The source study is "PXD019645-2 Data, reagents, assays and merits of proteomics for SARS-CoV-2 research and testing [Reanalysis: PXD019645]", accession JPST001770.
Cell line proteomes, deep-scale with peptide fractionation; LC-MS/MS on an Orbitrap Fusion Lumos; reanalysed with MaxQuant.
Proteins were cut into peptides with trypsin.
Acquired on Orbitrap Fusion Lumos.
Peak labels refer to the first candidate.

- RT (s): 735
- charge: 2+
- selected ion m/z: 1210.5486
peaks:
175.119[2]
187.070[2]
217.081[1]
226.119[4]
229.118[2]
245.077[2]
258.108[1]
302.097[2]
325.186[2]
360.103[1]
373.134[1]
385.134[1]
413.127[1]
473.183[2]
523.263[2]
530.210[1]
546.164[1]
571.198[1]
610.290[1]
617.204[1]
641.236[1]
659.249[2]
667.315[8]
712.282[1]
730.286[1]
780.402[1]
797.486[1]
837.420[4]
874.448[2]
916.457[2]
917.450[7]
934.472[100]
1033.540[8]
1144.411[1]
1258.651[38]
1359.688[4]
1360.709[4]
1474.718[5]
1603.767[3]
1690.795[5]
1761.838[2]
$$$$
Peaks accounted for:
y1: 175.12
int GE: 187.07
int SE: 217.08
int PQ: 226.12
b2: 229.12
int DE: 245.08
int GEA: 258.11
int EDG: 302.10
int PQV: 325.19
int DED: 360.10
int DGEA: 373.13
b4: 473.18
y5: 523.26
b5: 530.21
y6: 610.29
b6-18: 641.24
b6: 659.25
y7: 667.32
b7-18: 712.28
b7: 730.29
y8: 780.40
y9: 837.42
y10-18: 916.46
y10-17: 917.45
y10: 934.47
y11: 1033.54
y13: 1258.65
y14: 1359.69
y15: 1474.72
y16: 1603.77
y17: 1690.80
y18: 1761.84
What it could be:
1. LDEDGEASEDTPQVPGLGSGGFSR, near certain
Modified residues: none; Chemical formula: C100H154N28O42; Precursor mass error: +2.1 ppm; Matched intensity: 94%; Bonds covered: 17 of 23; Precursor neutral mass: 2419.083 Da